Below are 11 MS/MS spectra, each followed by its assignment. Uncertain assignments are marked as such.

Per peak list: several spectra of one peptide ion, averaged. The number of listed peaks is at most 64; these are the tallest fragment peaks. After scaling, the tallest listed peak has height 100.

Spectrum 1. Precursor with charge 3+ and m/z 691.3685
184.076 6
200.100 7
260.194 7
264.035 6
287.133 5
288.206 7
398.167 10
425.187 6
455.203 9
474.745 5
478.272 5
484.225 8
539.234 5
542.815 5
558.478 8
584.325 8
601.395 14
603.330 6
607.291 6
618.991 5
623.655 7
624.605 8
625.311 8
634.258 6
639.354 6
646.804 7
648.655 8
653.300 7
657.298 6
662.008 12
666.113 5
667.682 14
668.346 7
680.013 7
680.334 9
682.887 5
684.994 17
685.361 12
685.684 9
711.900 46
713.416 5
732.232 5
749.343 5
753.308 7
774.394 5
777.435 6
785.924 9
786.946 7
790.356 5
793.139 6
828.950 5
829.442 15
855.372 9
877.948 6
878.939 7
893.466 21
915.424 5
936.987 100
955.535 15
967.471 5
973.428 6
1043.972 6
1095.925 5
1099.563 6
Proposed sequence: AQSESFPELKPEEVAGIIK - high
Matched peaks:
200.100,b2
260.194,y2
287.133,b3
398.167,b4-H2O
455.203,int. PEEV
478.272,y9(2+)
484.225,int. KPEE
667.682,y18(3+)
685.361,parent-H2O(3+)
685.684,parent-NH3(3+)
711.900,y13(2+)
828.950,y15(2+)
893.466,y16(2+)
936.987,y17(2+)
955.535,y9

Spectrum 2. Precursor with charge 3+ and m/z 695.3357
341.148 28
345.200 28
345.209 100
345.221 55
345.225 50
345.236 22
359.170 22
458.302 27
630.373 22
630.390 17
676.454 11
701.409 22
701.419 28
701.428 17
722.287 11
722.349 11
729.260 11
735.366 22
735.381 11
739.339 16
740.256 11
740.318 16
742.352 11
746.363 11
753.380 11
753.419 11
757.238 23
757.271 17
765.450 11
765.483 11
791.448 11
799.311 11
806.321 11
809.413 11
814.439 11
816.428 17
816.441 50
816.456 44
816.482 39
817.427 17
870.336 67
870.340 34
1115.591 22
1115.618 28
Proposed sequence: AMM[+15.9949]DEYLVGEIDAATIPTK - low; or AM[+15.9949]MDEYLVGEIDAATIPTK - very low
Matched peaks for the first candidate:
345.209,y3
458.302,y4
630.390,y6
701.419,y7
729.260,a6
757.238,b6
816.441,y8
870.336,b7
1115.591,y11

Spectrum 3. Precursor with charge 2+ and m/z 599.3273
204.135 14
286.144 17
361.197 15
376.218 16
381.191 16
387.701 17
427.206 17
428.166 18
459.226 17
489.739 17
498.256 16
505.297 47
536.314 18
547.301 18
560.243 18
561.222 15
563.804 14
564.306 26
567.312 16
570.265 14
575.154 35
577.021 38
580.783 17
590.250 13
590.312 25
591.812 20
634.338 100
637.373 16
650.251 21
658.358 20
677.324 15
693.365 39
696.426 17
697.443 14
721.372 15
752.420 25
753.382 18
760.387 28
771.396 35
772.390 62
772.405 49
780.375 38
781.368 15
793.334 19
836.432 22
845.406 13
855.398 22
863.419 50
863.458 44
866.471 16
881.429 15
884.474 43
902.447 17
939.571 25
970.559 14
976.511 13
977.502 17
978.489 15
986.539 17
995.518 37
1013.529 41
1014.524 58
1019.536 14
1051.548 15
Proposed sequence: ALELHESTLGK - very high
Matched peaks:
204.135,y2
498.256,y9-H2O(2+)
505.297,y5
536.314,a5
563.804,y10(2+)
564.306,b5
590.312,parent-H2O(2+)
634.338,y6
693.365,b6
753.382,y7-H2O
771.396,y7
780.375,b7
781.368,b7 iso1
863.419,b8-H2O
866.471,y8-H2O
881.429,b8
884.474,y8
976.511,b9-H2O
977.502,b9-H2O iso1
995.518,y9-H2O
1013.529,y9
1051.548,b10

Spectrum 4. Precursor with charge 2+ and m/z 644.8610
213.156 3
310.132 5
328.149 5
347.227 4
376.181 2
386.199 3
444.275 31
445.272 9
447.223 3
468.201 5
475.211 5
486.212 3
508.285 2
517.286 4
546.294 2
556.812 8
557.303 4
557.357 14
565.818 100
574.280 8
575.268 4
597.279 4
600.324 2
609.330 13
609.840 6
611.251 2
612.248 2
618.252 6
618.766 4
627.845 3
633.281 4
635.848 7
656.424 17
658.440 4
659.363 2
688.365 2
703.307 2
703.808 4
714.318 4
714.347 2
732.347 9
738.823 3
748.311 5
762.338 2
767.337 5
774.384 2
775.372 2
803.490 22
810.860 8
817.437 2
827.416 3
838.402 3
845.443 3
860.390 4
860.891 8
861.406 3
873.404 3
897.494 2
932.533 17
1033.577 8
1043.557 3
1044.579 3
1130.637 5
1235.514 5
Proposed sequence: ASPTEFVIPLSK - very high
Matched peaks:
213.156,int. VI
310.132,int. PTE-H2O
328.149,int. PTE
347.227,y3
376.181,int. EFV
444.275,y4
445.272,y4 iso1
468.201,b5-H2O
475.211,int. PTEF
486.212,b5
508.285,y9-H2O(2+)
556.812,y10-H2O(2+)
557.303,y10-NH3(2+)
557.357,y5
565.818,y10(2+)
574.280,int. PTEFV
600.324,y11-H2O(2+)
609.330,y11(2+)
609.840,y11(2+) iso1
633.281,b6
635.848,parent-H2O(2+)
656.424,y6
732.347,b7
803.490,y7
827.416,b8-H2O
932.533,y8
1033.577,y9
1130.637,y10

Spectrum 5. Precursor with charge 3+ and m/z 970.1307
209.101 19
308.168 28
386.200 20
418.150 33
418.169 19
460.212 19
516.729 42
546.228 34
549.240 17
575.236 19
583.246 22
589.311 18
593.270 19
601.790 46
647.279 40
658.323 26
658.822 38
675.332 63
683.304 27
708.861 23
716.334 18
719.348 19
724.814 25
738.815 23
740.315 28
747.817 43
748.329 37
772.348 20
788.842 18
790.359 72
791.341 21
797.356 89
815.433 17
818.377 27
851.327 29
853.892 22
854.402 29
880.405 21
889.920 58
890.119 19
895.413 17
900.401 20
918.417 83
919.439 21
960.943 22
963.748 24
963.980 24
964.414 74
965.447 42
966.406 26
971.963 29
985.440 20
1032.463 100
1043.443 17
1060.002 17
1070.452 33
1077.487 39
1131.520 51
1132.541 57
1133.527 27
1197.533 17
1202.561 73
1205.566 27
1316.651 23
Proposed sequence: AMSQQTM[+15.9949]GILSNSEVIAVNQDSQGAQGK - high
Matched peaks:
386.200,y4-NH3
418.150,int. SNSE
418.169,b4
516.729,y10(2+)
546.228,b5
593.270,y12-NH3(2+)
601.790,y12(2+)
647.279,b6
658.323,y13(2+)
658.822,y13(2+) iso1
675.332,y7
772.348,y8-H2O
790.359,y8
851.327,b8
900.401,y9-H2O
918.417,y9
963.980,y19-H2O(2+)
964.414,b9
1032.463,y10
1077.487,b10
1131.520,y11
1132.541,y11 iso1
1133.527,y11 iso2
1202.561,y12

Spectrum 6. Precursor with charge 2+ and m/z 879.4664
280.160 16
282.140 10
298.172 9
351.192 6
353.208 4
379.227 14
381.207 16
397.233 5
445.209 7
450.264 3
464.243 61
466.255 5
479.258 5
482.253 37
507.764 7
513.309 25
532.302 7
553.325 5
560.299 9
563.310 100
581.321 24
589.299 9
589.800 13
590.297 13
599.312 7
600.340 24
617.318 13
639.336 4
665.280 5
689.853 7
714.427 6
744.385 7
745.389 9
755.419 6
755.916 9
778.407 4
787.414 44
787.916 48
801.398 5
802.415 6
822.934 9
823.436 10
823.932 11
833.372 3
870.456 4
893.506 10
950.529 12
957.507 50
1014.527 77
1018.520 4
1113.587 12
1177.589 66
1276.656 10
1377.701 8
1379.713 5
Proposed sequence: [+42.0106]-AAPVTVYGPM[+15.9949]LSPAVAR - very high
Matched peaks:
280.160,int. PVT-H2O
282.140,b3
298.172,int. PVT
353.208,a4
381.207,b4
445.209,int. PM[+15.9949]LS
464.243,b5-H2O
479.258,y9(2+)
482.253,b5
507.764,y10(2+)
513.309,y5
553.325,a6
560.299,int. PVTVY
563.310,b6-H2O
581.321,b6
589.299,y11(2+)
589.800,y11(2+) iso1
590.297,y11(2+) iso2
600.340,y6
617.318,int. PVTVYG
744.385,b7
755.419,y15-CH4SO(2+)
755.916,y15-CH4SO(2+) iso1
778.407,y15-H2O(2+)
787.414,y15(2+)
787.916,y15(2+) iso1
801.398,b8
822.934,y16(2+)
823.436,y16(2+) iso1
823.932,y16(2+) iso2
870.456,parent-H2O(2+)
893.506,y9-CH4SO
950.529,y10-CH4SO
957.507,y9
1014.527,y10
1113.587,y11-CH4SO
1177.589,y11
1276.656,y12
1377.701,y13

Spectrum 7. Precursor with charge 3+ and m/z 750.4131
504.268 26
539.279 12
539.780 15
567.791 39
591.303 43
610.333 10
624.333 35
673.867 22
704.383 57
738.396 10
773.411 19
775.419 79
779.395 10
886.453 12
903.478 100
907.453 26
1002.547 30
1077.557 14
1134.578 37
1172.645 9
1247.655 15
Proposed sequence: AAVTAHLDQVAGLVQALSSELR - high
Matched peaks:
504.268,y4
539.279,b11(2+)
539.780,b11(2+) iso1
567.791,b12(2+)
591.303,y5
624.333,b13(2+)
673.867,b14(2+)
704.383,y6
773.411,b16(2+)
775.419,y7
779.395,b8
886.453,y8-NH3
903.478,y8
907.453,b9
1002.547,y9
1077.557,b11
1134.578,b12
1172.645,y11
1247.655,b13

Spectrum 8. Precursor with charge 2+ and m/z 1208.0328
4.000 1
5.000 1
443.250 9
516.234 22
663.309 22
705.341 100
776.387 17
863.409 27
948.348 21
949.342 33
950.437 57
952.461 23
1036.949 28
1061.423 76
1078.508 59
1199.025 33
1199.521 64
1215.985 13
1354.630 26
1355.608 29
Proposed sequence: AANSTADDDSLFEQSSAFDQAPK - high
Matched peaks:
443.250,y4
516.234,b6
705.341,y6
776.387,y7
863.409,y8
948.348,b10
950.437,y9
1061.423,b11
1078.508,y10
1199.025,parent-H2O(2+)
1199.521,parent-NH3(2+)
1354.630,y12

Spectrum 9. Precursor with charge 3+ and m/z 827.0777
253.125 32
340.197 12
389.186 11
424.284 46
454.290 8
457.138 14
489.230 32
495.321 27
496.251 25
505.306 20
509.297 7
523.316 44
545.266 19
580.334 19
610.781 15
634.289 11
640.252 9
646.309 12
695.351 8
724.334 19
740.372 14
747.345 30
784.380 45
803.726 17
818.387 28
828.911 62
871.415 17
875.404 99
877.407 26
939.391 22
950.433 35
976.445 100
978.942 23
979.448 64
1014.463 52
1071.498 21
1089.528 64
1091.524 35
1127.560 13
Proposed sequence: AGPLLAGC[+57.0215]GFFEAVITGAGGHAATPH - very high
Matched peaks:
253.125,y2
495.321,a6
496.251,y5
505.306,b6-H2O
523.316,b6
545.266,y12(2+)
580.334,b7
740.372,b8
747.345,y8
784.380,y24(3+)
818.387,y9
875.404,y10
950.433,y19(2+)
976.445,y11
978.942,y20(2+)
1014.463,y21(2+)
1071.498,y12-H2O
1089.528,y12
1091.524,b11
1127.560,y23(2+)

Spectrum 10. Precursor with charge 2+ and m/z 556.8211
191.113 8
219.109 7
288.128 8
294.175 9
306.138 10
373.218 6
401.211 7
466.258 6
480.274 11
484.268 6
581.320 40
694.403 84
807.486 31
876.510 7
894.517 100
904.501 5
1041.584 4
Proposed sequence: AFSIITSVFK - very high
Matched peaks:
191.113,a2
219.109,b2
288.128,b3-H2O
294.175,y2
306.138,b3
401.211,b4-H2O
480.274,y4
581.320,y5
694.403,y6
807.486,y7
876.510,y8-H2O
894.517,y8
1041.584,y9

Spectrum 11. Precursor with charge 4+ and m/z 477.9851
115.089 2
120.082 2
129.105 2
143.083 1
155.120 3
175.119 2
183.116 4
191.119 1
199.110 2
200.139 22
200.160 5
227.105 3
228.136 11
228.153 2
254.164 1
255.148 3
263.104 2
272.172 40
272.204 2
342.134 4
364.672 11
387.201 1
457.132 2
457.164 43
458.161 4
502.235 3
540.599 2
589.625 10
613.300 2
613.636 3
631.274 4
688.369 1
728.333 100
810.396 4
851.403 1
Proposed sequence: AAFDEAEKKKEEEDAAK - high
Matched peaks:
115.089,a2
120.082,imm(F)
129.105,y1-H2O
143.083,b2
200.139,y2-H2O
540.599,y14(3+)
589.625,y15(3+)
613.300,y16(3+)
613.636,y16(3+) iso1
688.369,y12(2+)
810.396,y14(2+)

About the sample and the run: The sample was obtained from Zea mays. Peptide fragmentation: CID.